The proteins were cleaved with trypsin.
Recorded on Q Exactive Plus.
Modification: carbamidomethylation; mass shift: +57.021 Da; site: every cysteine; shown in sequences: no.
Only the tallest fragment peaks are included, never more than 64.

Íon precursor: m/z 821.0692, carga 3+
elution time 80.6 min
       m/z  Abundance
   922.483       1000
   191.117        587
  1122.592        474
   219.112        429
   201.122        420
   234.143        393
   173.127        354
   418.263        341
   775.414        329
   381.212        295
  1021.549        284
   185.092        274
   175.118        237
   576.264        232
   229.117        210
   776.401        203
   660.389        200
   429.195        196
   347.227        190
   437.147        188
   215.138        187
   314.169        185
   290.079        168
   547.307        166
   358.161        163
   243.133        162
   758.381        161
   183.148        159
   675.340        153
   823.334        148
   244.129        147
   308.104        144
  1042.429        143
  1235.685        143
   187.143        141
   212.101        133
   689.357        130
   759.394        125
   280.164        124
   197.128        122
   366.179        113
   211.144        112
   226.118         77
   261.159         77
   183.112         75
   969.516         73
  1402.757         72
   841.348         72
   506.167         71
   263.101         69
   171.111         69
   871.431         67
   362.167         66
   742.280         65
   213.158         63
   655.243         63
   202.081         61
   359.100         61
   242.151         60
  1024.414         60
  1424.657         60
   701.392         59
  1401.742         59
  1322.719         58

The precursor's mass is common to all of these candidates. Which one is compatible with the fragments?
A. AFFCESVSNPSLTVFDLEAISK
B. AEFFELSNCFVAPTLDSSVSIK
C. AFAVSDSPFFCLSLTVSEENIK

A
Matched fragment ions of the b and y series: 17 for A, 1 for B and 1 for C.

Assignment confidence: secure, 99%
Interpreted peaks:
  185.092 int PS
  187.143 int LT-CO
  191.117 a_2
  197.128 int LT-H2O
  201.122 y_4-NH3^2
  202.081 int SN
  212.101 int NP
  215.138 int LT
  219.112 b_2
  229.117 int DL
  234.143 y_2
  243.133 int LE
  263.101 int FD
  290.079 int CE
  308.104 int FC
  314.169 int LEA
  347.227 y_3
  358.161 int DLE
  362.167 int VFD
  366.179 b_3
  418.263 y_4
  429.195 int DLEA
  437.147 int FCE
  547.307 y_5
  655.243 b_5
  660.389 y_6
  742.280 b_6
  758.381 y_7-NH3
  775.414 y_7
  823.334 b_7-H2O
  841.348 b_7
  922.483 y_8
  1021.549 y_9
  1024.414 b_9-H2O
  1042.429 b_9
  1122.592 y_10
  1235.685 y_11
  1322.719 y_12
  1401.742 y_13-H2O
  1402.757 y_13-NH3